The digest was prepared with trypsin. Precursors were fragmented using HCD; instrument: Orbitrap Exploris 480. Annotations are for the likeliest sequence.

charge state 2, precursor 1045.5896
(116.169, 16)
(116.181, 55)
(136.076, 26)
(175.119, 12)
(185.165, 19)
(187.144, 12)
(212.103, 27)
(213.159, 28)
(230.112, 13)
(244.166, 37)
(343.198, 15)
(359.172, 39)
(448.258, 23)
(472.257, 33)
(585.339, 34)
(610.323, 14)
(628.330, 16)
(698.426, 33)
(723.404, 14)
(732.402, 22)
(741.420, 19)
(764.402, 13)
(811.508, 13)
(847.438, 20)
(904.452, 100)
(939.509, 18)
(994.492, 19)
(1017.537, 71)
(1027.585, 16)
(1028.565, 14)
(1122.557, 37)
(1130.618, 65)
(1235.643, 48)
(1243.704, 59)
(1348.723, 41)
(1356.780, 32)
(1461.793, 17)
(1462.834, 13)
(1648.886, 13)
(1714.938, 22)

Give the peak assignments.
136.076 → Imm-Y
185.165 → a2
212.103 → PN internal
213.159 → b2
244.166 → y2
359.172 → PNF internal
448.258 → y4
472.257 → PNFL internal
585.339 → PNFLL internal
698.426 → PNFLLL internal
732.402 → y7
847.438 → y8
904.452 → y9
939.509 → y17(2+)
1017.537 → y10
1130.618 → y11
1243.704 → y12
1356.780 → y13
1714.938 → y16

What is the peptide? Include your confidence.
{"LVYPNFLLLIGDNGIGFPK": "99%"}